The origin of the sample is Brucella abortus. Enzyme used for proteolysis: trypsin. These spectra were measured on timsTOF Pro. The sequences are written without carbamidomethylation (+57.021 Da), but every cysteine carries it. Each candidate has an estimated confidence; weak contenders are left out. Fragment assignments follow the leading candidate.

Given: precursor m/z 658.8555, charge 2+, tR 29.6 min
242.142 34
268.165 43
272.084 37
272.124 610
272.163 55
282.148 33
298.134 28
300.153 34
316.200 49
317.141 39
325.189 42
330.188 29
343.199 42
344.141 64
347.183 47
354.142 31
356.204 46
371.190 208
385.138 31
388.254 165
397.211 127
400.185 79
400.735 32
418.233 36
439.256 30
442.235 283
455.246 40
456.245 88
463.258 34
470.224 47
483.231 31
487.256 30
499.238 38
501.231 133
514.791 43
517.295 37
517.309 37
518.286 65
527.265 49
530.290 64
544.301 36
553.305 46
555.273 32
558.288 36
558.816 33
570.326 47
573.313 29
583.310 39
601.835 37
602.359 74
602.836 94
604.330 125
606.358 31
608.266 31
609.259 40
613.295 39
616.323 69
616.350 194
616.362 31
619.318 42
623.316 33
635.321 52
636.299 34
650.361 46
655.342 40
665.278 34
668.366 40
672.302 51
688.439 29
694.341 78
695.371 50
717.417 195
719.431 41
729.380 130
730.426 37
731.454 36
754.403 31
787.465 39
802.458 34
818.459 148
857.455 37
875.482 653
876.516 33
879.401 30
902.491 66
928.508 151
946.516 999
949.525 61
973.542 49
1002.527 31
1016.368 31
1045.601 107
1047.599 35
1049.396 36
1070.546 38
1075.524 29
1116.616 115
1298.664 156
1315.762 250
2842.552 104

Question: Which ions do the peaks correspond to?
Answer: 388.25 is y3; 517.30 is y4; 604.33 is y5; 717.42 is y6; 818.46 is y7; 875.48 is y8; 946.52 is y9; 1045.60 is y10; 1116.62 is y11; 558.82 is y11++; 272.12 is b3; 371.19 is b4; 442.24 is b5; 400.74 is y7-H2O++; 928.51 is y9-H2O; 514.79 is y10-NH3++; 695.37 is b8-H2O; 343.20 is a4; 272.16 is internal GTL; 300.15 is internal EAV

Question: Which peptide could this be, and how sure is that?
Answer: AEAVAGTLSELQK - secure, 99%